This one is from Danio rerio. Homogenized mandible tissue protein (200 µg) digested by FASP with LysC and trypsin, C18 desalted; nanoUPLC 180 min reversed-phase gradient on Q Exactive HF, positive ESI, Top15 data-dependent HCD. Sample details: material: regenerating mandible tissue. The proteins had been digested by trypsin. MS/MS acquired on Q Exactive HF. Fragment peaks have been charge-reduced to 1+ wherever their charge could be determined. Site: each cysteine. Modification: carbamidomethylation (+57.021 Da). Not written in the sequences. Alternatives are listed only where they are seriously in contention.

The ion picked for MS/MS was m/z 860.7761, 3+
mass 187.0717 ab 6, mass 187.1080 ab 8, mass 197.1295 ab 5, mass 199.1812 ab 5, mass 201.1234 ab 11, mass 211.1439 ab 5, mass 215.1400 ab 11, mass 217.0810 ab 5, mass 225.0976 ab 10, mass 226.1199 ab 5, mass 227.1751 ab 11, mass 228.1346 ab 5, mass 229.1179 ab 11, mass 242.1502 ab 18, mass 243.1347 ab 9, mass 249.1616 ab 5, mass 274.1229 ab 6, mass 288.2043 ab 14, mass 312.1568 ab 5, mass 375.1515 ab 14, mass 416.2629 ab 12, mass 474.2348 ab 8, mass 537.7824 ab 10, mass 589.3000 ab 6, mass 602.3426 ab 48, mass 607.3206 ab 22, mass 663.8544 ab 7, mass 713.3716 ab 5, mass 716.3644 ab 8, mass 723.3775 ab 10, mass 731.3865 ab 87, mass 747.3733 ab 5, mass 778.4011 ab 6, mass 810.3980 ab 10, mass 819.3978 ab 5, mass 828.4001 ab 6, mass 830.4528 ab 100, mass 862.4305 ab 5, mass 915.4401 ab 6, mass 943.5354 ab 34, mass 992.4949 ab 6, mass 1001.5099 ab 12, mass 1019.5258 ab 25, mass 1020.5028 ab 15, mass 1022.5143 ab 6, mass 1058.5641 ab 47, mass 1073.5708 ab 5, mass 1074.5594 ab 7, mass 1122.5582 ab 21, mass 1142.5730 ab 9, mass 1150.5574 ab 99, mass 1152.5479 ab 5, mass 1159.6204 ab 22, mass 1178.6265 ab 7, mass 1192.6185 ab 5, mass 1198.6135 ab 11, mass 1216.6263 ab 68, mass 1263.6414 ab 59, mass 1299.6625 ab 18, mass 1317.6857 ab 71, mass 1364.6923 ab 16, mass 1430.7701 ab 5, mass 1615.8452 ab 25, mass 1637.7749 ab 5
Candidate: LQVEHPVSEMITGTDLVEWQLR
How sure: 0.99
Alternative assignments: none found
Modified residues: none; Molecular formula: C114H182N30O36S; Theoretical neutral mass: 2579.3054 Da; Precursor error: +0.4 ppm; Matched intensity: 80%; Bond coverage: 15 of 21; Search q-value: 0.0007; Protein's organism: Danio rerio; Observed mass: 2579.306 Da
What each peak is:
187.1080 internal VS
197.1295 internal PV
201.1234 internal VE-CO
215.1400 internal IT
217.0810 internal SE
228.1346 internal QV
229.1179 internal VE
242.1502 b2
288.2043 y2
375.1515 internal TGTD
416.2629 y3
602.3426 y4
607.3206 b5
713.3716 y5-H2O
731.3865 y5
747.3733 y19+++
810.3980 b15-H2O++
819.3978 b15++
830.4528 y6
943.5354 y7
1001.5099 b9-H2O
1019.5258 b9
1058.5641 y8
1122.5582 a10
1150.5574 b10
1159.6204 y9
1198.6135 y10-H2O
1216.6263 y10
1263.6414 b11
1299.6625 y11-H2O
1317.6857 y11
1364.6923 b12
1430.7701 y12
1637.7749 b15